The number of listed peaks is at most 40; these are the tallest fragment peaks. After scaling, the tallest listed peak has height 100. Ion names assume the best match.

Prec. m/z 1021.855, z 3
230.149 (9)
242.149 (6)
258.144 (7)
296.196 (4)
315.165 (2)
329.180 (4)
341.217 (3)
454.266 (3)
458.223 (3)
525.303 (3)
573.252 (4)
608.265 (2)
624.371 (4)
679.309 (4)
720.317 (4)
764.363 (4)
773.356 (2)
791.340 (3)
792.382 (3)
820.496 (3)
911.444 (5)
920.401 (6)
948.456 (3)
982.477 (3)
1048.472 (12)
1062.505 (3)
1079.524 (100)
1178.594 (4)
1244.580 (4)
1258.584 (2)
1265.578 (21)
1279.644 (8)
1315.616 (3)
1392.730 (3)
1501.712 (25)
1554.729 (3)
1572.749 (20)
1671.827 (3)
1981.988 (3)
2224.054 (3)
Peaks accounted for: a2 at 230.149 | b2 at 258.144 | internal KDA at 315.165 | b3 at 329.180 | internal PIKD at 454.266 | b4 at 458.223 | internal PIKDA at 525.303 | b5 at 573.252 | internal PIKDAV at 624.371 | b6 at 720.317 | y6 at 764.363 | b7-H2O at 773.356 | y7 at 911.444 | b8 at 920.401 | y8 at 982.477 | b9 at 1048.472 | y9-NH3 at 1062.505 | y9 at 1079.524 | y10 at 1178.594 | b11 at 1258.584 | y11 at 1279.644 | y12 at 1392.730 | b13 at 1501.712 | b14-H2O at 1554.729 | b14 at 1572.749 | b15 at 1671.827
Peptide candidates:
1. [Carbamidomethyl]-SLAEDFAEQPIKDAVITVPAFFNQAER (medium, 70%)
2. something unlisted (very low, 30%)
Measured neutral mass: 3062.543 Da

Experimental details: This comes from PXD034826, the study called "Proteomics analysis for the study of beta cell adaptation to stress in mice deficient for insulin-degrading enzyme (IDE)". Sample organism: Mus musculus. Sample conditions: strain: NOD; material: pancreatic islets. Protein cleavage by trypsin. The instrument used was timsTOF. Fragment m/z values are singly charged equivalents where a charge could be assigned, and as recorded otherwise.